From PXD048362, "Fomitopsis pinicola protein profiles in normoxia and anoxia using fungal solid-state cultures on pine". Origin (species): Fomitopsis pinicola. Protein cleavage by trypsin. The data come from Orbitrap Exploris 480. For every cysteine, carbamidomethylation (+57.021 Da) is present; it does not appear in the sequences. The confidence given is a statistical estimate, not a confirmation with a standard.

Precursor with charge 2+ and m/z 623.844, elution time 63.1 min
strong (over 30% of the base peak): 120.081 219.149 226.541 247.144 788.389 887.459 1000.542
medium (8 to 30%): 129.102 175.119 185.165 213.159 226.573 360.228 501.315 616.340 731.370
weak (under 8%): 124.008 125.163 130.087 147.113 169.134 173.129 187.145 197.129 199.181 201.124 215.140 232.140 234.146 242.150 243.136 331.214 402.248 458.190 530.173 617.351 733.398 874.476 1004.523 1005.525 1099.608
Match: FVIVGDDVAVGR (confident)
Theoretical neutral mass: 1245.6717 Da; Bond coverage: 10 of 11; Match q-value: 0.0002; Neutral mass: 1245.673 Da; Residues the ladder does not order: A9-V10
Peak labels:
- y1 +R, 175.119
- y2 +G, 232.140
- y4 +AV, 402.248
- y5 +V, 501.315
- y6 +D, 616.340
- y7 +D, 731.370
- y8 +G, 788.389
- y9 +V, 887.459
- y10 +I, 1000.542
- y11 +V, 1099.608
- b2 +FV, 247.144
- b3 +I, 360.228
- a2, 219.149
- VI-CO internal, 185.165
- VI internal, 213.159
- immonium F, 120.081